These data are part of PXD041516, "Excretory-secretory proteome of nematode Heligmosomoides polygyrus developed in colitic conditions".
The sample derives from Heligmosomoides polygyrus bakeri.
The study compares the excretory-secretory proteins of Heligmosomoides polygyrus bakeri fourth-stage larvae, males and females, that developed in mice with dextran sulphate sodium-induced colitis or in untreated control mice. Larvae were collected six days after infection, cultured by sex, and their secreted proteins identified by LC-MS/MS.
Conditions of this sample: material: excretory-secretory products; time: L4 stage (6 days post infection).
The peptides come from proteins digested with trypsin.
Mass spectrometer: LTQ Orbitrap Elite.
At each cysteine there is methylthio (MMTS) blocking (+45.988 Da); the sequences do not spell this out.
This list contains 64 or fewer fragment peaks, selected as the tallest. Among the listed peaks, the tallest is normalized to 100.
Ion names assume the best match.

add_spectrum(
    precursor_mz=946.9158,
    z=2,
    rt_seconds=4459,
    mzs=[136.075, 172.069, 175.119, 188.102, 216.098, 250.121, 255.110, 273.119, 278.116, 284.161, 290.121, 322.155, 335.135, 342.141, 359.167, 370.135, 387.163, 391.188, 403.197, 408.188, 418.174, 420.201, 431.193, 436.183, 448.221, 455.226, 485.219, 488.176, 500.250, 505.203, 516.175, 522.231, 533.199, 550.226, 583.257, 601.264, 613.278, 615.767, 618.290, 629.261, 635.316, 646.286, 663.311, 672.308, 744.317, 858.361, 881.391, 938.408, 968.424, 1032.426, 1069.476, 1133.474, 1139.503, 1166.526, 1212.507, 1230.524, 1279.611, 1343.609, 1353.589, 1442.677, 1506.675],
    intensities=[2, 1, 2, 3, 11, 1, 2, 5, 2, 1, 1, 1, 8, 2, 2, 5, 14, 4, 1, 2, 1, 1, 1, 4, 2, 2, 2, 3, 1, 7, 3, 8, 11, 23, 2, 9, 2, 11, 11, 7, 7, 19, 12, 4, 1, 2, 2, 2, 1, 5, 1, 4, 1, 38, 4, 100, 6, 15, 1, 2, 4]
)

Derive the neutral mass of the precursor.
In daltons, 1891.817, from (m/z − 1.00728) × 2.

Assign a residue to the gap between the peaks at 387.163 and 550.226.
For a gap of 163.063, the match is tyrosine (Y), with residue mass 163.063.

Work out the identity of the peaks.
175.119  y1
322.155  y2
485.219  y3
613.278  y4
744.317  y5
858.361  y6
1032.426  y8
1133.474  y9
1230.524  y10
615.767  y10++
1343.609  y11
672.308  y11++
1506.675  y12
216.098  b2
273.119  b3
387.163  b4
550.226  b5
663.311  b6
968.424  y8-CH4SO
1069.476  y9-CH4SO
1166.526  y10-CH4SO
1212.507  y10-H2O
1279.611  y11-CH4SO
1442.677  y12-CH4SO
881.391  y15-NH3++
255.110  b3-H2O
370.135  b4-NH3
533.199  b5-NH3
646.286  b6-NH3
188.102  a2
359.167  a4
522.231  a5
635.316  a6
938.408  precursor-NH3++
250.121  int. NY-CO
278.116  int. NY
335.135  int. GNY
436.183  int. TGNY
448.221  int. GNYL
136.075  imm Y

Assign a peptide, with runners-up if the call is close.
NTGNYLPTSSNMQYM(+15.99)R
Match confidence: secure
Other contenders: none in contention

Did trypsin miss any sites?
Count: 0.

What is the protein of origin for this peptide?
Venom allergen/ancylostoma secreted protein-like 1 isoform 2 (G4XWW4), residues 316 to 331.